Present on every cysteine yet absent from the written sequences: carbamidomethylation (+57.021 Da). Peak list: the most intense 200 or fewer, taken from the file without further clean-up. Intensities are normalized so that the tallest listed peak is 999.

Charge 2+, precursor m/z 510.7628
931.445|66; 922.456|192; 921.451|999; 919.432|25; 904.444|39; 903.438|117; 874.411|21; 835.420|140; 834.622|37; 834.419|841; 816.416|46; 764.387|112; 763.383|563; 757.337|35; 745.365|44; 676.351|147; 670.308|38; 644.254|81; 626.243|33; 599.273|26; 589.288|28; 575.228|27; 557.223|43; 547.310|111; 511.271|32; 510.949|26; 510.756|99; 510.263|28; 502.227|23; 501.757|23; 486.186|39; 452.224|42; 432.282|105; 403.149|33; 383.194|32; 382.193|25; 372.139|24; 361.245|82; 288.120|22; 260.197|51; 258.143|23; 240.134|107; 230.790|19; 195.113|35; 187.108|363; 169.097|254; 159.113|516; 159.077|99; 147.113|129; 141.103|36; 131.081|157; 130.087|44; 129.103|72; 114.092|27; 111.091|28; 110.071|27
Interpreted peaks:
129.103: y1-H2O+
130.087: y1-NH3+
131.081: internal-SA-CO
147.113: y1+
159.077: internal-SA
159.113: a2+
169.097: b2-H2O+
187.108: b2+
240.134: b3-H2O+
258.143: b3+
260.197: y2+
288.120: internal-ASE
361.245: y3+
382.193: y7++
432.282: y4+
452.224: y9-H2O++
501.757: precursor-H2O++
547.310: y5+
676.351: y6+
745.365: y7-H2O+
763.383: y7+
764.387: y7+ isotope
816.416: y8-H2O+
834.419: y8+
835.420: y8+ isotope
874.411: b9+
903.438: y9-H2O+
904.444: y9-H2O+ isotope
921.451: y9+
922.456: y9+ isotope
Candidate: VSASEDATIK
Est. probability: 99%
Elemental formula: C42H73N11O18; Share of listed intensity explained: 85%; Bond coverage: 9 of 9; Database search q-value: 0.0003; Precursor neutral mass: 1019.511 Da; Residues whose order the peaks leave open: none

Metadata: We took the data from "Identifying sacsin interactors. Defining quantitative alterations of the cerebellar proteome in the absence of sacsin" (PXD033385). The study covers Homo sapiens and Mus musculus. Sample details: strain: C57BL/6; material: cerebellum; genotype: Sacs knockout; extract: whole tissue lysate (8 M urea); method: Orbitrap Exploris 480. Proteins were cut into peptides with trypsin. Note that fragmentation was by HCD.